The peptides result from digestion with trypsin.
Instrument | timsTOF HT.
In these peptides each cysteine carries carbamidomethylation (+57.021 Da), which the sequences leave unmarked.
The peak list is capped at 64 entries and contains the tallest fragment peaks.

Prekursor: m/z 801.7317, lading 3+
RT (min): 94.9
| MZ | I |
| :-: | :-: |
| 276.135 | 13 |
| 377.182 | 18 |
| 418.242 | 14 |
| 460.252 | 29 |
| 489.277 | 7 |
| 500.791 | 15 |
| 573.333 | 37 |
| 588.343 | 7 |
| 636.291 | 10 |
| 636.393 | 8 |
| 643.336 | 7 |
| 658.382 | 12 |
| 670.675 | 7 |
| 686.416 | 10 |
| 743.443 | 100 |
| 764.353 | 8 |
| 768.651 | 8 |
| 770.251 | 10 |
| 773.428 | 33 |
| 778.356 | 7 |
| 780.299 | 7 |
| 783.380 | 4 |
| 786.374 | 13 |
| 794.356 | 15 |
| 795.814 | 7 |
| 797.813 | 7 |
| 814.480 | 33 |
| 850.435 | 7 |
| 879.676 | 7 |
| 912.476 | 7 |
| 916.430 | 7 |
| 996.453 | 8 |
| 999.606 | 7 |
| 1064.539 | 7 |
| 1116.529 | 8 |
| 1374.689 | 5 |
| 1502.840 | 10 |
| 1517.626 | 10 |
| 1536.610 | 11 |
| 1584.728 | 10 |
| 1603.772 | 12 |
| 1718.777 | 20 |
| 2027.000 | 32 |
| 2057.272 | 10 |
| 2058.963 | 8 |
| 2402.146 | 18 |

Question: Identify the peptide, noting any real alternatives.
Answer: FQTPPSQGWSTADWAGIIGDIR - 99%

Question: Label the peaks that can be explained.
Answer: 276.135 [b2] | 377.182 [b3] | 460.252 [y4] | 500.791 [y9++] | 573.333 [y5] | 686.416 [y6] | 743.443 [y7] | 786.374 [b7] | 814.480 [y8] | 1064.539 [y20++] | 1116.529 [b10] | 1374.689 [y13] | 2027.000 [y19]

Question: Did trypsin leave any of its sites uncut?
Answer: Missed sites: 0.